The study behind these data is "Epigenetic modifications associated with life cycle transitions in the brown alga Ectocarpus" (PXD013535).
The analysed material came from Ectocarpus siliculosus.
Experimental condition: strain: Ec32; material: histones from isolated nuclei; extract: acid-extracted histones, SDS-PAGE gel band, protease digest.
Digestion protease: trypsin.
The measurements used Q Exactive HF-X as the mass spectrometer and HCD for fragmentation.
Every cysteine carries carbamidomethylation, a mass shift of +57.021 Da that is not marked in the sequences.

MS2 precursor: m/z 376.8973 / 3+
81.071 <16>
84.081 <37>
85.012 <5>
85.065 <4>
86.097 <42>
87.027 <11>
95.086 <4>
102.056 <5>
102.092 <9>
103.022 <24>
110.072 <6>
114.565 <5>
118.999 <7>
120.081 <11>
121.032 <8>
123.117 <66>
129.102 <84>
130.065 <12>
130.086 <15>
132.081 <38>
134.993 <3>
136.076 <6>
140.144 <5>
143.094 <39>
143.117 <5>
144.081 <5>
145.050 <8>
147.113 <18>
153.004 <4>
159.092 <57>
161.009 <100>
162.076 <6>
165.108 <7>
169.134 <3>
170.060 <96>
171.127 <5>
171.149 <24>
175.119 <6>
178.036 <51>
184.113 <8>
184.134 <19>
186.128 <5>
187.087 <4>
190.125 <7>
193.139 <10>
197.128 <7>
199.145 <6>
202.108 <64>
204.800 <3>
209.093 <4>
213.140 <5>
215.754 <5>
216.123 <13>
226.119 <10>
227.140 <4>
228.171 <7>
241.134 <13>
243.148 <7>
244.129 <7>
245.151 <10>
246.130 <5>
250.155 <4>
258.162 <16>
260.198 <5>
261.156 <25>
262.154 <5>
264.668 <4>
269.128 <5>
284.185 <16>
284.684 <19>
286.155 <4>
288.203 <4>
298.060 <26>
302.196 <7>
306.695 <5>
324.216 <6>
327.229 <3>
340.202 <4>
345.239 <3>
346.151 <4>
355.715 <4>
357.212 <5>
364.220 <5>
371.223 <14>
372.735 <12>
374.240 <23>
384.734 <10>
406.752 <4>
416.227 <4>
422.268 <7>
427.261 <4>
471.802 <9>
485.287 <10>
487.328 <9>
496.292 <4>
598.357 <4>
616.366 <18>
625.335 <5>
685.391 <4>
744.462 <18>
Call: WVVKEILNK
Match confidence: very strong
Modified residues: none; Formula: C54H89N13O13; Theoretical neutral mass: 1127.6703 Da; Error: -0.2 ppm; Backbone bonds with an ion: 8 of 8; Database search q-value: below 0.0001; Taxon: Ectocarpus siliculosus; Neutral mass: 1127.670 Da; Residues the ladder does not order: none
Marked peaks: 84.081 immonium K-NH3 | 86.097 immonium L/I | 102.056 immonium E | 129.102 y1-H2O+ | 130.086 y1-NH3+ | 147.113 y1+ | 159.092 immonium W | 243.148 y2-H2O+ | 244.129 y2-NH3+ | 258.162 a2+ | 261.156 y2+ | 286.155 b2+ | 357.212 y3-NH3+ | 364.220 y6-NH3++ | 371.223 precursor-NH3+++ | 372.735 y6++ | 374.240 y3+ | 422.268 y7++ | 471.802 y8++ | 487.328 y4+ | 496.292 b4-NH3+ | 598.357 y5-H2O+ | 616.366 y5+ | 625.335 b5-NH3+ | 744.462 y6+